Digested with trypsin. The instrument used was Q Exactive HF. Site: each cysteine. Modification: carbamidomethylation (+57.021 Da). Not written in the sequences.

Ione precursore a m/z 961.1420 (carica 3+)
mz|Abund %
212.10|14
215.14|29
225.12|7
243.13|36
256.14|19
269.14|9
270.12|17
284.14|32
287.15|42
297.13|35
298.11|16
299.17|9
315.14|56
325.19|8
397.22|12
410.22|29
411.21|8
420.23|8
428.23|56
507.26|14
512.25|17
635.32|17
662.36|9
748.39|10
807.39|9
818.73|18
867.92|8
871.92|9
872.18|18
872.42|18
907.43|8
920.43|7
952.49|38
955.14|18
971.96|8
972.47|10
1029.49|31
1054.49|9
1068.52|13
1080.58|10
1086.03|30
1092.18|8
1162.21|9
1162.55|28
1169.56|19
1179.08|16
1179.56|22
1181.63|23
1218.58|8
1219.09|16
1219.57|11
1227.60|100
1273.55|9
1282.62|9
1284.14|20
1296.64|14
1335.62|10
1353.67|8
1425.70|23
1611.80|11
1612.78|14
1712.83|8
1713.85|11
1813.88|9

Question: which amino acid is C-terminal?
Lysine, symbol K.

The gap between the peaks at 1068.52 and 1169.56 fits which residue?
A residue mass of 101.05, that of threonine (T), matches the observed gap of 101.04.

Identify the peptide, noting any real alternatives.
- QWLPWLDETTSVEDTKGFIQSCLK, firm

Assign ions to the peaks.
256.14 → internal-PW-CO
284.14 → internal-PW
287.15 → a2
297.13 → b2-H2O
298.11 → b2-NH3
315.14 → b2
397.22 → internal-WLP
410.22 → b3-H2O
420.23 → y3
428.23 → b3
507.26 → y4
512.25 → internal-PWLD
635.32 → y5
748.39 → y6
818.73 → y21+++
952.49 → y8
955.14 → precursor-H2O+++
1029.49 → y18++
1068.52 → b8
1080.58 → y9
1086.03 → y19++
1169.56 → b9
1179.08 → y20++
1179.56 → b20-NH3++
1181.63 → y10
1218.58 → y21-H2O++
1219.09 → y21-NH3++
1227.60 → y21++
1284.14 → y22++
1296.64 → y11
1425.70 → y12
1611.80 → y14
1712.83 → y15
1813.88 → y16